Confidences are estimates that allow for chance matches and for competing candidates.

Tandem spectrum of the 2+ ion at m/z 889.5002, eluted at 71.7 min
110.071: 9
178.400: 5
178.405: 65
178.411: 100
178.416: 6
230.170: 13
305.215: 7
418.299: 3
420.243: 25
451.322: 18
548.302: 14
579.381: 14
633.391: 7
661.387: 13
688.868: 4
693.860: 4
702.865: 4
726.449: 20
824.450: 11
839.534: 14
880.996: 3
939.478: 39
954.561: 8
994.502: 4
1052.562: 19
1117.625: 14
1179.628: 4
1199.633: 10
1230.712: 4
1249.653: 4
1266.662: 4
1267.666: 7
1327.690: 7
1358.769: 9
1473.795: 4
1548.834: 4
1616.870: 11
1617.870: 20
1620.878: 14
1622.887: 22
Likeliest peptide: [TMTpro]-DQIYDIFQK[TMTpro] - near certain, 99%
PTMs: a TMTpro tag on the N-terminus and a TMTpro tag on K9
Calculated mass: 1776.9907 Da
Precursor mass error: -2.7 ppm
Share of listed intensity explained: 45%
Cleavages seen: 8 of 8
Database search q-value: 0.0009
Observed mass: 1776.986 Da
Order taken from the database: none
Explained peaks: 305.215 cleaved tag, 420.243 b(1), 451.322 y(1), 548.302 b(2), 579.381 y(2), 633.391 a(3), 661.387 b(3), 726.449 y(3), 824.450 b(4), 839.534 y(4), 880.996 parent-NH3(2+), 939.478 b(5), 954.561 y(5), 1052.562 b(6), 1117.625 y(6), 1199.633 b(7), 1230.712 y(7), 1327.690 b(8), 1358.769 y(8)

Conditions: Source species: Homo sapiens. Conditions of this sample: strain: HCT116; material: cell lysate; extract: soluble fraction after 48-58 °C heat gradient; multiplexed treatments: water control, O-acetyl-ADP-ribose, ADP-ribose, nicotinamide, NAD, AMP (1 mM each). Digestion: trypsin. Fragment spectra were generated by HCD and measured on Orbitrap Fusion Lumos.